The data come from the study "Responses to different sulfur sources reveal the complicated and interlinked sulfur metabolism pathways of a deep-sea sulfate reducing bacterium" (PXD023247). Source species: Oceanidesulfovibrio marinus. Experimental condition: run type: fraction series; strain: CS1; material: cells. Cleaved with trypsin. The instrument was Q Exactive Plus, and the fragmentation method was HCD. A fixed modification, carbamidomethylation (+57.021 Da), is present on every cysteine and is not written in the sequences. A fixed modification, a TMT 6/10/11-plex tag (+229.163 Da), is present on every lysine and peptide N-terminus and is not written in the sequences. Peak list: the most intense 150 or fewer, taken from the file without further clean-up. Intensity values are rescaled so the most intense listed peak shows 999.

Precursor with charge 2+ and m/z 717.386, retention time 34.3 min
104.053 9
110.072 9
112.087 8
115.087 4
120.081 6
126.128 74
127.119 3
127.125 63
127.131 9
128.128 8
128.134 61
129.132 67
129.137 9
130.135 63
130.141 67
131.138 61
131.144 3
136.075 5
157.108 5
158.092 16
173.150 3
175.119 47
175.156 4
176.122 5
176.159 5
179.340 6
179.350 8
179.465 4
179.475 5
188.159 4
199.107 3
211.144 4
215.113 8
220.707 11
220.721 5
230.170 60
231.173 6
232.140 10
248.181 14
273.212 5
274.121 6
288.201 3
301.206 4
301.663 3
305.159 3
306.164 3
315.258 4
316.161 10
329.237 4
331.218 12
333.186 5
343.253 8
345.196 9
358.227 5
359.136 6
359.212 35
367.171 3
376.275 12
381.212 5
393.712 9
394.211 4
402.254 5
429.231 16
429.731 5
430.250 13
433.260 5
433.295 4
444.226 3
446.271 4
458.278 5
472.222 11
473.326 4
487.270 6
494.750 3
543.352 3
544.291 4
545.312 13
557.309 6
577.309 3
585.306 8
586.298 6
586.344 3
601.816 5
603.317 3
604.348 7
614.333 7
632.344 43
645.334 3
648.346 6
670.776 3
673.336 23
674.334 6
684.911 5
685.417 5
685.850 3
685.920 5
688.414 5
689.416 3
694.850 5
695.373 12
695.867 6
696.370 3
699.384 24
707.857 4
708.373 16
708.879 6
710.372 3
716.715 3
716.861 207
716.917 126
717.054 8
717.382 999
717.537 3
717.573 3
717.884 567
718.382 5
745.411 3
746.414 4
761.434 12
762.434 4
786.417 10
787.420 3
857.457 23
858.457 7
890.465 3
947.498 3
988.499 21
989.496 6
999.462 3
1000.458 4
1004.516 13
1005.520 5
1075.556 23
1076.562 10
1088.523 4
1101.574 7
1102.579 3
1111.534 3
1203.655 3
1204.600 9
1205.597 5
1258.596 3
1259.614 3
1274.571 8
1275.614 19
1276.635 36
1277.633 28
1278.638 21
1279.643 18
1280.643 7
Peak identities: 717.382 = p²⁺, 717.884 = p²⁺ iso1, 126.128 = reporter ion, 130.141 = reporter ion, 129.132 = reporter ion, 127.125 = reporter ion, 130.135 = reporter ion, 131.138 = reporter ion, 128.134 = reporter ion, 230.170 = intact tag, 175.119 = y1, 359.212 = b1, 1075.556 = y11, 857.457 = b7, 673.336 = b5, 988.499 = b8, 708.373 = p-H2O²⁺, 158.092 = y1-NH3, 430.250 = b2, 1004.516 = y10, 331.218 = a1, 761.434 = y7, 1076.562 = y11 iso1, 786.417 = b6, 316.161 = y3-NH3, 232.140 = y2, 104.053 = Imm-M, 127.131 = reporter ion, 129.137 = reporter ion, 112.087 = Imm-R-NH3, 215.113 = y2-NH3, 128.128 = reporter ion, 858.457 = b7 iso1, 1101.574 = b9, 989.496 = b8 iso1, 231.173 = intact tag iso1, 487.270 = b3, 648.346 = y6, 674.334 = b5 iso1, 708.879 = p-H2O²⁺ iso1, 718.382 = p²⁺ iso2, 333.186 = y3, 381.212 = y7²⁺, 176.122 = y1 iso1, 402.254 = a2, 1005.520 = y10 iso1, 157.108 = y1-H2O, 446.271 = y4, 544.291 = b4, 762.434 = y7 iso1, 645.334 = a5, 890.465 = y8, 131.144 = reporter ion, 947.498 = y9, 577.309 = y5, 787.420 = b6 iso1, 1102.579 = b9 iso1, 127.119 = reporter ion
Best candidate: EAGGEIAMLTGR
Assignment confidence: 99%
Modifications: only the fixed ones
Elemental formula: C57[13C]4H105N16[15N]O20S
Explained intensity: 73%
Backbone bonds with an ion: 11 of 11
Neutral mass: 1432.757 Da
Stretches of unproven order: none